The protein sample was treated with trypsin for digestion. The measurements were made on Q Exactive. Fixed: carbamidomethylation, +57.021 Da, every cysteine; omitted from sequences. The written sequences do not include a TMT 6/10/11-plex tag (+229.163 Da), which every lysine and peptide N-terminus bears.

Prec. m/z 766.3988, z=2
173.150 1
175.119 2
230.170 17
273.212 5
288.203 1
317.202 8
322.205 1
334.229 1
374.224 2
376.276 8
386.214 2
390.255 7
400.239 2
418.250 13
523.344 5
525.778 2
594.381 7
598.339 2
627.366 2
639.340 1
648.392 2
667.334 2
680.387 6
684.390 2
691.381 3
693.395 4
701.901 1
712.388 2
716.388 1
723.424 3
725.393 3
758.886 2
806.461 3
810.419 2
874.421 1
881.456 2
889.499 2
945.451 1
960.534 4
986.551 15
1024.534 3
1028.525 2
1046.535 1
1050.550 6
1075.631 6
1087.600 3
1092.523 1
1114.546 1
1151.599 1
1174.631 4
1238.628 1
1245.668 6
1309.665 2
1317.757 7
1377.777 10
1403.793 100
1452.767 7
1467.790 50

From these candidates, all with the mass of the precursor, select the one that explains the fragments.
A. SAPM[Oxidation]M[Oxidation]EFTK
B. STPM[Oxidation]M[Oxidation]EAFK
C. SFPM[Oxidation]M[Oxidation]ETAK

Answer: B

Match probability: 0.99
Fragment matches: tag ion 230.170; b2 418.250; b1 317.202; y1 376.276; a2 390.255; y3 594.381; y7-CH4SO 1050.550; y2 523.344; y5-CH4SO 806.461; y4 723.424; b2-H2O 400.239; b4-CH4SO 598.339; b6-CH4SO 874.421; b7-CH4SO 945.451; b8-CH4SO 1092.523; y8-CH4SO 1151.599; y7 1114.546